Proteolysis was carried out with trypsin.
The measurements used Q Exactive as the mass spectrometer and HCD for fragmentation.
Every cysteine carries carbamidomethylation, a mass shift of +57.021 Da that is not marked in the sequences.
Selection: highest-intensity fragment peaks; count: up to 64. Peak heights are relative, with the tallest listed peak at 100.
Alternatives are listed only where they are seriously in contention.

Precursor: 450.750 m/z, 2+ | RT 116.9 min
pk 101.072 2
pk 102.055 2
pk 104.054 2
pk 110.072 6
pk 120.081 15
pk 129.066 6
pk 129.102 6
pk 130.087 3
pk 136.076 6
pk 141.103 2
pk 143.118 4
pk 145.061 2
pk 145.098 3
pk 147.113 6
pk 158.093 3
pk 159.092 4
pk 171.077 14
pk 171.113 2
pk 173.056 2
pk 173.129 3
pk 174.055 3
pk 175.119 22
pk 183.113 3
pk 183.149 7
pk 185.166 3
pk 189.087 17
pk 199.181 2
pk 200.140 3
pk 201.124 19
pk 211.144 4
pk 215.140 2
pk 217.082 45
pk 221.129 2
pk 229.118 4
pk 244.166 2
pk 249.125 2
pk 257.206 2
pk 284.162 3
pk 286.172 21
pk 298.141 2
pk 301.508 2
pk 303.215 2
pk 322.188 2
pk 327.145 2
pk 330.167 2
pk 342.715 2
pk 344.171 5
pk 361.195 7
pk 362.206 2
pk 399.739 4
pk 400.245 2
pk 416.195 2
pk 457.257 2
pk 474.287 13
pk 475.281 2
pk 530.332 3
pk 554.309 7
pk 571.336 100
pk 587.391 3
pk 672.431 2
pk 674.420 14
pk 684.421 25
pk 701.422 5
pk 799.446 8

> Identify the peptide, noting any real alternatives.
TDLPLWR (99%)

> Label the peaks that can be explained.
175.119 [y1], 361.195 [y2], 474.287 [y3], 571.336 [y4], 286.172 [y4++], 684.421 [y5], 342.715 [y5++], 799.446 [y6], 217.082 [b2], 330.167 [b3], 158.093 [y1-NH3], 344.171 [y2-NH3], 457.257 [y3-NH3], 554.309 [y4-NH3], 189.087 [a2], 183.149 [internal-LP-CO], 201.124 [internal-DL-CO], 211.144 [internal-LP], 229.118 [internal-DL], 159.092 [imm. W]